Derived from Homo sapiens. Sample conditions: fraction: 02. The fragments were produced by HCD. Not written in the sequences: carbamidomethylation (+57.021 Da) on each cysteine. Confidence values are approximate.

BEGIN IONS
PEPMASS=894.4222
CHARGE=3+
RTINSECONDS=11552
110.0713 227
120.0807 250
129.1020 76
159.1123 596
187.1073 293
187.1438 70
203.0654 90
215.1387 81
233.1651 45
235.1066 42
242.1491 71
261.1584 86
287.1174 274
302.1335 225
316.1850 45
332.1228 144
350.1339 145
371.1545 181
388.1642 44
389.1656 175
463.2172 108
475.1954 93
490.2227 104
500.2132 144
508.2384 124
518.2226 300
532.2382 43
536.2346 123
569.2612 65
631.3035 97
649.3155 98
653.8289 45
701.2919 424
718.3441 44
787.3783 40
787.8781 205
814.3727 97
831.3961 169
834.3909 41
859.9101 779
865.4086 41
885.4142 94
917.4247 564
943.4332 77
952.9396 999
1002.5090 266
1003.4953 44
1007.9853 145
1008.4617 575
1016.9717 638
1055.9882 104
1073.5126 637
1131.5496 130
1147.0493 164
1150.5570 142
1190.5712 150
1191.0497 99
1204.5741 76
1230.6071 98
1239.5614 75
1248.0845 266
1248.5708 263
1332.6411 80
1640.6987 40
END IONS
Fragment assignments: 287.1174 (y2), 388.1642 (y3), 475.1954 (y4), 701.2919 (y6), 814.3727 (y7), 885.4142 (y8), 1150.5570 (y11), 653.8289 (y12(2+)), 718.3441 (y13(2+)), 831.3961 (y15(2+)), 859.9101 (y16(2+)), 917.4247 (y17(2+)), 952.9396 (y18(2+)), 1016.9717 (y19(2+)), 1073.5126 (y20(2+)), 1147.0493 (y21(2+)), 1190.5712 (y22(2+)), 1248.0845 (y23(2+)), 865.4086 (y24(3+)), 187.1073 (b2), 302.1335 (b3), 389.1656 (b4), 536.2346 (b5), 649.3155 (b6), 1008.4617 (y19-NH3(2+)), 1239.5614 (y23-NH3(2+)), 371.1545 (b4-H2O), 518.2226 (b5-H2O), 631.3035 (b6-H2O), 159.1123 (a2), 508.2384 (a5), 203.0654 (DS internal), 233.1651 (FL-CO internal), 235.1066 (SF internal), 242.1491 (LQ internal), 261.1584 (FL internal), 332.1228 (DSF-H2O internal), 350.1339 (DSF internal), 463.2172 (DSFL internal), 110.0713 (imm(H)), 120.0807 (imm(F))
Candidate peptides:
  SVDSFLQADGPEERPPAALPESTHM [almost certain, 99%]
Molecular formula: C115H177N31O41S; Precursor mass error: +0.3 ppm; Matched intensity: 81%; Bond coverage: 19 of 24; From protein: Sodium/hydrogen exchanger 3 (SLC9A3, P48764); Precursor neutral mass: 2680.245 Da